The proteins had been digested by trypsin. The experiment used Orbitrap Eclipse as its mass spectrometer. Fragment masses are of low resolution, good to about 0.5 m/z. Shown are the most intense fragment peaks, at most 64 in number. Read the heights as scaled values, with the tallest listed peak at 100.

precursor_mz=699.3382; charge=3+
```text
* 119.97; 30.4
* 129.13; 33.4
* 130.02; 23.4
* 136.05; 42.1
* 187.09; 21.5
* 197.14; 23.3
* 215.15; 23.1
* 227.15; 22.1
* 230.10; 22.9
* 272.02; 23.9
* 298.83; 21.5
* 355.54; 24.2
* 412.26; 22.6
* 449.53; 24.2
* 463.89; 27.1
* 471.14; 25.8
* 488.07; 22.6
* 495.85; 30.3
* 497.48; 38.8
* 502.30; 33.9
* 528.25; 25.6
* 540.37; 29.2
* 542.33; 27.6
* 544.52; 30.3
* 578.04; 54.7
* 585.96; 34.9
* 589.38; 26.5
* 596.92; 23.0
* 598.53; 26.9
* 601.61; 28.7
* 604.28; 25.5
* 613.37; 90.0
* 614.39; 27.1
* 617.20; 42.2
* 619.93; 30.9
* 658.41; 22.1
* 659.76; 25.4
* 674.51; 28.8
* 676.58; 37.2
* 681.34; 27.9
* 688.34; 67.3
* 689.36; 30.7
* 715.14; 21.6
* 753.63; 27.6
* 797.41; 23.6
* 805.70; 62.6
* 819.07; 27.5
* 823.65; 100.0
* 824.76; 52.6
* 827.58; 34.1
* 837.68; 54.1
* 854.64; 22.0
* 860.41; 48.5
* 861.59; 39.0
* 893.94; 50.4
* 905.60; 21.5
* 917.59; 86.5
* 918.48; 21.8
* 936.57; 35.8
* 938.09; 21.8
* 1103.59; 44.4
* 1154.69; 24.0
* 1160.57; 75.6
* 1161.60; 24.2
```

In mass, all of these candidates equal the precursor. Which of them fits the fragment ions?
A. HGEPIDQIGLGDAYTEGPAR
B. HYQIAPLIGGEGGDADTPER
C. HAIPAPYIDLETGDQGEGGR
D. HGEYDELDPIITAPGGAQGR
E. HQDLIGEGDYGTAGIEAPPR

Answer: B (HYQIAPLIGGEGGDADTPER).

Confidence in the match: confident
Peak annotations:
ion	m/z
imm Y	136.05
b3++	215.15
b4++	272.02
b7++ or b3-NH3+	412.26
b9++	497.48
y4+	502.30
b4+	542.33
b5+	613.37
b5+ iso1	614.39
y5+	617.20
y6+	688.34
y6+ iso1	689.36
y8+	860.41
y9+	917.59
y9+ iso1	918.48
b8+	936.57
y11+	1103.59
y12+	1160.57
y12+ iso1	1161.60